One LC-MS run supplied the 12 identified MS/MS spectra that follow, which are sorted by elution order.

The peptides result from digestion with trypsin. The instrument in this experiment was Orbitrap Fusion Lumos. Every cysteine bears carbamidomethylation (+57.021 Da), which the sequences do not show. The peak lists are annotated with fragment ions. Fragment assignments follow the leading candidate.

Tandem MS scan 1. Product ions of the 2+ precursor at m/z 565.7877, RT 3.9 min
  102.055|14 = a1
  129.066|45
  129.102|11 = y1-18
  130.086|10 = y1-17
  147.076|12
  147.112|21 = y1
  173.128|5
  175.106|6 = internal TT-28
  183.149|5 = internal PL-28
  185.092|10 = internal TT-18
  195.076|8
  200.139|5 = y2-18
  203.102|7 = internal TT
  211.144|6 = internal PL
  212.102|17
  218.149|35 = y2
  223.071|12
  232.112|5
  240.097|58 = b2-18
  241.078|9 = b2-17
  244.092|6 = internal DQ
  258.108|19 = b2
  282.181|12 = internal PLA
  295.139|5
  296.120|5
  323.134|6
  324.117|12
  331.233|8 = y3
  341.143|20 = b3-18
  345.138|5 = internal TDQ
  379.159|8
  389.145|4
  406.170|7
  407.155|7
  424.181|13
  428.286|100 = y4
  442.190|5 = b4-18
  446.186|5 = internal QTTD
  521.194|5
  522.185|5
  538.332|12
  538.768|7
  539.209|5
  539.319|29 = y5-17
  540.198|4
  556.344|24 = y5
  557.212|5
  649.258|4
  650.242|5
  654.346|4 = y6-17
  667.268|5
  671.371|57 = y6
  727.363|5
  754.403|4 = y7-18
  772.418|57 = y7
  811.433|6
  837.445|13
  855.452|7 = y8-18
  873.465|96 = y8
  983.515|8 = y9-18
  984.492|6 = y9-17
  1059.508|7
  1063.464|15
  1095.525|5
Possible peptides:
1. EQTTDQPLAK - 99%
Order taken from the database: E1-Q2

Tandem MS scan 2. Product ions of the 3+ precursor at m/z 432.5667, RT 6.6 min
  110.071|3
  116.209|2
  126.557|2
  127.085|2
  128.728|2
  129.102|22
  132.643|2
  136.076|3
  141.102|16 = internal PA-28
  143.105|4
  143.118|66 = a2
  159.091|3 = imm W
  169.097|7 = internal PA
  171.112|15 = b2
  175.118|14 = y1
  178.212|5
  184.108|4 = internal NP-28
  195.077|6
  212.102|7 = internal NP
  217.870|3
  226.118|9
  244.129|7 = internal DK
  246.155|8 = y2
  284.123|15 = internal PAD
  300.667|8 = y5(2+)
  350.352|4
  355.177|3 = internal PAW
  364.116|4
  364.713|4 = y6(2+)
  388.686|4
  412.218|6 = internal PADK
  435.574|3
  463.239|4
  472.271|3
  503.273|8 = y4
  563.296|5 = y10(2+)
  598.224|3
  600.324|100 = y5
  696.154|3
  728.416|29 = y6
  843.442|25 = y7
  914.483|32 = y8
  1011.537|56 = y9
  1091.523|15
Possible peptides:
1. GINPADKPAWAR - 99%
Order taken from the database: G1-I2, A9-W10

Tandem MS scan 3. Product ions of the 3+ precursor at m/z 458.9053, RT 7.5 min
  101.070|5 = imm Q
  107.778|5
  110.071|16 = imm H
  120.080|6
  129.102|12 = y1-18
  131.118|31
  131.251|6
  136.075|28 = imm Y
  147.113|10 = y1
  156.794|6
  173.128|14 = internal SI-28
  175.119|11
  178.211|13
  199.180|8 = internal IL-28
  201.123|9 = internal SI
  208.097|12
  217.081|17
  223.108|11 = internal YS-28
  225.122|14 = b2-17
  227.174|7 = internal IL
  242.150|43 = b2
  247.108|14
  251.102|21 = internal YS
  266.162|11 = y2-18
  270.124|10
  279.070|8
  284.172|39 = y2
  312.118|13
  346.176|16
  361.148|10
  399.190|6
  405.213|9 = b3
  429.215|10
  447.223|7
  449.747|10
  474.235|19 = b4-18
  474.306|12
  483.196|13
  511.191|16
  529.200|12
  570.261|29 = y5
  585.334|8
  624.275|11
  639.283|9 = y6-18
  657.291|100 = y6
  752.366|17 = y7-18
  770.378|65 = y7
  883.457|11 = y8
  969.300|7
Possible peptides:
1. LQYSILSGNDHK - 99%
Order taken from the database: L1-Q2, G8-D10

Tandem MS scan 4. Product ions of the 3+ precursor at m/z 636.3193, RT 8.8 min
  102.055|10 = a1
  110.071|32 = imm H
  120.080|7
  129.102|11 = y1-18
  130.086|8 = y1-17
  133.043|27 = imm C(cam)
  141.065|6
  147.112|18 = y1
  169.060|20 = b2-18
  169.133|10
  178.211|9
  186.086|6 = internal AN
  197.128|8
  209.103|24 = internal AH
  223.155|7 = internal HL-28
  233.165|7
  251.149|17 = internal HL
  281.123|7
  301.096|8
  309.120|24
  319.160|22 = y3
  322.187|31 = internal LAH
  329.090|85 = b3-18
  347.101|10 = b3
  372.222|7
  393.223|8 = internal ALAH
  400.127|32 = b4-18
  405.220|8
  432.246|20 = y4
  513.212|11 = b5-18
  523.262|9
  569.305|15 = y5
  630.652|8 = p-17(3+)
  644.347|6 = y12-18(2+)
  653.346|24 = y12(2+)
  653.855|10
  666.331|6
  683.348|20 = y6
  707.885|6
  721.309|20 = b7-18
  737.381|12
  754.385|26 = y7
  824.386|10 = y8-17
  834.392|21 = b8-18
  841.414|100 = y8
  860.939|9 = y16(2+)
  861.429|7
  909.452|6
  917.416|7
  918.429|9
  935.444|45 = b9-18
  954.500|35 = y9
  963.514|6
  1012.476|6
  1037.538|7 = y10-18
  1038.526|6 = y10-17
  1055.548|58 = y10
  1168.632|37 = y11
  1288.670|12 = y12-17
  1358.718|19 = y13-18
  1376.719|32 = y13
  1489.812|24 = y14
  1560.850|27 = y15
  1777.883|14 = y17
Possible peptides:
1. EGCALAHLTLSANHLGDK - 99%
Order taken from the database: G16-D17

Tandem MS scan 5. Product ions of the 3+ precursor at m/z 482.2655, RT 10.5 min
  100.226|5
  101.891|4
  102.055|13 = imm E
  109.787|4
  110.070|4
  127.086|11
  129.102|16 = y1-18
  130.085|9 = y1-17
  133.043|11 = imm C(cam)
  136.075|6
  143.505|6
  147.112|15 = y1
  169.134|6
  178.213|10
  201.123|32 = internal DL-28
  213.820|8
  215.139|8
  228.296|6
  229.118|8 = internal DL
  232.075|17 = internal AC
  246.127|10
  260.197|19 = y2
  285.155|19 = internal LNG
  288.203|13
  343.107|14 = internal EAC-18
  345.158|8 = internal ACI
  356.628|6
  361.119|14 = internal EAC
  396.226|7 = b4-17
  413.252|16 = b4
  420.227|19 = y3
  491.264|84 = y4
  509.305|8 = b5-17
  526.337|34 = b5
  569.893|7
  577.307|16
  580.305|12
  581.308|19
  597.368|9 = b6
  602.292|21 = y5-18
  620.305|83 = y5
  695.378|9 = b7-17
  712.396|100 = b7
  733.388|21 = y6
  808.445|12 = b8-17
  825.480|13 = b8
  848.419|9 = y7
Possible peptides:
1. KLNGLADLEACIK - 99%
Order taken from the database: K1-G4

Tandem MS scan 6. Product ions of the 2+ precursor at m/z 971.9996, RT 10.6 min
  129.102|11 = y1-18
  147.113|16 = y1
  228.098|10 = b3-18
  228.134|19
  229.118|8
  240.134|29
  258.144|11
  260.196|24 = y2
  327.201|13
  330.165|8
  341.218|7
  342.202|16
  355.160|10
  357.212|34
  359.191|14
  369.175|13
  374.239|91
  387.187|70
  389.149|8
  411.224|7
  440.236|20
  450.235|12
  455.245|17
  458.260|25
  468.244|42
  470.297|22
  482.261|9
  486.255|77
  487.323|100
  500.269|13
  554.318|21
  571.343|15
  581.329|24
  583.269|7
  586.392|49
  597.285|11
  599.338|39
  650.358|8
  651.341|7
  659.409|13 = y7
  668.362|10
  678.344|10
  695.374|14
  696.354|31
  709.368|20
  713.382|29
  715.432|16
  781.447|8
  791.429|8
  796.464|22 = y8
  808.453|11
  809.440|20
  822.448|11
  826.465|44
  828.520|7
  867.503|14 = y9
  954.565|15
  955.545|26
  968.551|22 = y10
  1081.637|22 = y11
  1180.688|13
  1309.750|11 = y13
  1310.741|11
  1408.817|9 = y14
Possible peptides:
1. GSTECVEVLTAHGASALIK - 90%
Order taken from the database: G1-C5, E7-V8, G13-L17

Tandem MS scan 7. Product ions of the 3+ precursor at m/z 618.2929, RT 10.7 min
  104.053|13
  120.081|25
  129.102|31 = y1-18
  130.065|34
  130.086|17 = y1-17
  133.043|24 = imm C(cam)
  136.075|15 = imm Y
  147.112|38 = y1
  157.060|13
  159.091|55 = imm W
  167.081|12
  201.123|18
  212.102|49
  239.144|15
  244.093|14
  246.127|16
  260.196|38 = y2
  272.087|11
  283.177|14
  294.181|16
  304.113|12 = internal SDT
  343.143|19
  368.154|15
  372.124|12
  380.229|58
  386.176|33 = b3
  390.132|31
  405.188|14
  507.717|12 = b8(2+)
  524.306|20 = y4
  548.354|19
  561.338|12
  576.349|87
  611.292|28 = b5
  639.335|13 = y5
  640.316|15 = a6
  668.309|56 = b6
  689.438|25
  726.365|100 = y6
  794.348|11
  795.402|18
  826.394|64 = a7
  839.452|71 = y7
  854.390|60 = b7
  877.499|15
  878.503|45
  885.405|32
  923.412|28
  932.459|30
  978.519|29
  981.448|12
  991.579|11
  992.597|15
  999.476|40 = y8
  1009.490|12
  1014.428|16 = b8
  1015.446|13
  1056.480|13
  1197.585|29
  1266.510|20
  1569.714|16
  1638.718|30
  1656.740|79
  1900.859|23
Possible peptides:
1. DNRPQGWCLSDTYLK - 99%
Order taken from the database: D1-R3, P4-Q5, T12-Y13

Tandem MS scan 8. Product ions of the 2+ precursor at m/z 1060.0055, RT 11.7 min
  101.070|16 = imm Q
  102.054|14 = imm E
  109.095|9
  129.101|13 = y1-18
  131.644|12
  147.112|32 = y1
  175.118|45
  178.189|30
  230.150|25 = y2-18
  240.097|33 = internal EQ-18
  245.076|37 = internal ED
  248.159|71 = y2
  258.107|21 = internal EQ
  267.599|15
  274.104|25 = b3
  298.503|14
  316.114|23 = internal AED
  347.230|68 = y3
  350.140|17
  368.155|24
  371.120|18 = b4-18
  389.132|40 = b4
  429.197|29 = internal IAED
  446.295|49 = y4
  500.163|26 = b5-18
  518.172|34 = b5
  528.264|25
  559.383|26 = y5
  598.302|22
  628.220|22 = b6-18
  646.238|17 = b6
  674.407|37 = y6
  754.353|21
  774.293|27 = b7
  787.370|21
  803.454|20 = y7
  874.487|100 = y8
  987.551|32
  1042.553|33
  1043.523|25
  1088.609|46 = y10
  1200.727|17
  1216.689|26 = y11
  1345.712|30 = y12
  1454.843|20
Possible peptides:
1. SGEDEQQEQTIAEDLVVTK - 99%
Order taken from the database: S1-E3, T10-I11

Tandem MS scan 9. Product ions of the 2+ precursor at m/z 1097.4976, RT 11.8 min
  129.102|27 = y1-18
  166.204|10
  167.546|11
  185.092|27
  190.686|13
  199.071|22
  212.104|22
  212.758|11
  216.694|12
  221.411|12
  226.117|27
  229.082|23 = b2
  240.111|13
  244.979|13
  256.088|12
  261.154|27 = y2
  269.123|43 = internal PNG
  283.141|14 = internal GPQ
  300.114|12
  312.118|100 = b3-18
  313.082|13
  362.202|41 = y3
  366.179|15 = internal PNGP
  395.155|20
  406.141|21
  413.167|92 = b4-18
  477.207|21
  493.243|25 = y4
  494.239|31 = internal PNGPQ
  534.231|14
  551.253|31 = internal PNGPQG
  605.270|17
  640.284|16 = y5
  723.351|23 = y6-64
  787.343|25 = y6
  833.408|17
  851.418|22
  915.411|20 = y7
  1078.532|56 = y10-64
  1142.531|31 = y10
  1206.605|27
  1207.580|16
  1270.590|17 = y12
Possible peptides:
1. (ac)-ADTTPNGPQGAGAVQFM(ox)MTNK - 85%
Order taken from the database: A1-D2, T3-Q9, G10-A11, G12-V14, N20-K21

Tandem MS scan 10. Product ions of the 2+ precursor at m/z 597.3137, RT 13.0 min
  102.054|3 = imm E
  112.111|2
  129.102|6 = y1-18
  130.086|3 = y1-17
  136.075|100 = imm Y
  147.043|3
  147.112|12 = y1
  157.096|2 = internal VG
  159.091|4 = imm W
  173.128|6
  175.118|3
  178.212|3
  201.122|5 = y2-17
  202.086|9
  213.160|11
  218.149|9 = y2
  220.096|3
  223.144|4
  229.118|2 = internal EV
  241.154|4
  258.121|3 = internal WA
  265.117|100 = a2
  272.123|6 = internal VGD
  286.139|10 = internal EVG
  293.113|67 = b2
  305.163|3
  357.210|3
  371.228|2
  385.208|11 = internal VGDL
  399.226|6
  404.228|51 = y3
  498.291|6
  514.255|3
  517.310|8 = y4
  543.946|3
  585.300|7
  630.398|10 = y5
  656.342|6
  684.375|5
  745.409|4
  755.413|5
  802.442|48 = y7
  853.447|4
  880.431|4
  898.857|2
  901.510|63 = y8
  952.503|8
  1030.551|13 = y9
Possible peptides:
1. YEVGDLIWAK - 99%
Order taken from the database: G4-D5

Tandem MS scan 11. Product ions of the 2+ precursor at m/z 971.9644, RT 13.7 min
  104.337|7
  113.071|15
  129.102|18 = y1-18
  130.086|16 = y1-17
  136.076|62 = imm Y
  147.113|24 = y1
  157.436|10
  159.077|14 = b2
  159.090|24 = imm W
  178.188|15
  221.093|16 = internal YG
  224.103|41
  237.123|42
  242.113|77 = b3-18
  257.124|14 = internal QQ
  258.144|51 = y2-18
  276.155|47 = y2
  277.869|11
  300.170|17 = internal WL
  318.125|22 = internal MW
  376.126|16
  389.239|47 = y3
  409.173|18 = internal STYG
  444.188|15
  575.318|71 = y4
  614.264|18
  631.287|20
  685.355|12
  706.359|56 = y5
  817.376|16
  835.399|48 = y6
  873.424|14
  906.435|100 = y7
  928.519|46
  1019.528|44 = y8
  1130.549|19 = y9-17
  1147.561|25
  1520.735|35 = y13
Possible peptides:
1. ASTYGSTQQLAEMWLEK - 99%
Order taken from the database: A1-S2, T3-Y4, G5-Q9

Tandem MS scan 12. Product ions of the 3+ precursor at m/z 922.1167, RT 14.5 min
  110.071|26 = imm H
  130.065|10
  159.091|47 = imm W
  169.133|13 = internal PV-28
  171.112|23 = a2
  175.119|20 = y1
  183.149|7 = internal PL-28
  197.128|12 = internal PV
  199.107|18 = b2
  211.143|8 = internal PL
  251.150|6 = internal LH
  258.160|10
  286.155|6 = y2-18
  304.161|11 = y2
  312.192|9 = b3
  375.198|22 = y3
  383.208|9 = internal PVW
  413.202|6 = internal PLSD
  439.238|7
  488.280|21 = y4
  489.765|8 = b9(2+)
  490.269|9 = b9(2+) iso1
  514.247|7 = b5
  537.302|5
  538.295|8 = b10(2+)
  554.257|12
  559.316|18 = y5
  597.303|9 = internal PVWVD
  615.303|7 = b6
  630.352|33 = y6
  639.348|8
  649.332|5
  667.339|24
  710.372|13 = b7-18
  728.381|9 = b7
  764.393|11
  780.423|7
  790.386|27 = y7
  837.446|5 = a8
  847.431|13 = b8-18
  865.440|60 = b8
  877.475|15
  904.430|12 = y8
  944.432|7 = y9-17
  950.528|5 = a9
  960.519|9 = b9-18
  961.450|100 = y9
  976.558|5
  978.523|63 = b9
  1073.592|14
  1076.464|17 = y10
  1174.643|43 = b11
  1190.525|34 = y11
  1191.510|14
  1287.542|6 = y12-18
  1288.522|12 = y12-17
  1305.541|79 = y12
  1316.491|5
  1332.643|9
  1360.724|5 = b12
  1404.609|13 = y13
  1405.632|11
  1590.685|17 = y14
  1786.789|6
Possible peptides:
1. TPLSDTLHLPVWVDNDGNCAALAER - 99%
Order taken from the database: T1-P2, S4-D5